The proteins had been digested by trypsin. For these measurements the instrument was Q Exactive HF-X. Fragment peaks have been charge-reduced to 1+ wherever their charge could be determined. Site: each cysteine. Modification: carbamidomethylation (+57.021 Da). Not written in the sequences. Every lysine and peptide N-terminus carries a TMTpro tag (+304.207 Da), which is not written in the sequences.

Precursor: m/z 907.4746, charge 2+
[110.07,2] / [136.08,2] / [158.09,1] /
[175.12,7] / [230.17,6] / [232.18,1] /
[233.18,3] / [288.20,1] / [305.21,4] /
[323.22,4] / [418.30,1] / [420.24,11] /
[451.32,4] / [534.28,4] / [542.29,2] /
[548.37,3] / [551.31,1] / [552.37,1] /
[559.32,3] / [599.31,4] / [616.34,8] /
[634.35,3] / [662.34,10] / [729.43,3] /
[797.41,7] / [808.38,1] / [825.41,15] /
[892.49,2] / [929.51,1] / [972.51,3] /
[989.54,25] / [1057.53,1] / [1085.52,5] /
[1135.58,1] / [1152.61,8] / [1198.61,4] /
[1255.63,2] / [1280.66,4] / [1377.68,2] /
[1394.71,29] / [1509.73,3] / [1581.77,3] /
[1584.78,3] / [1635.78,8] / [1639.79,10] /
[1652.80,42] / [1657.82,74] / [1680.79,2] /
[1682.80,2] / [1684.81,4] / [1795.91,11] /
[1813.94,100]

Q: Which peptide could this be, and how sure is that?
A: DNQYPYLGPSSLR
ID confidence: high

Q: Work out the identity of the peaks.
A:
175.12,y1
288.20,y2
559.32,y5
616.34,y6
729.43,y7
892.49,y8
989.54,y9
1152.61,y10
1280.66,y11
1394.71,y12
420.24,b1
534.28,b2
662.34,b3
825.41,b4
1085.52,b6
1198.61,b7
1255.63,b8
158.09,y1-NH3
542.29,y5-NH3
599.31,y6-NH3
972.51,y9-NH3
1135.58,y10-NH3
1377.68,y12-NH3
808.38,b4-NH3
1509.73,b11-NH3
634.35,a3
797.41,a4
1057.53,a6
1813.94,prec
136.08,immonium Y
305.21,intact tag

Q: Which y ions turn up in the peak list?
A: y1, y2, y5, y6, y7, y8, y9, y10, y11 and y12.

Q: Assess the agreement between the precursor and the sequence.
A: m/z calculated: 907.4738. Resulting error: +0.9 ppm.

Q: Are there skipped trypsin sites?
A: Missed cleavages: none.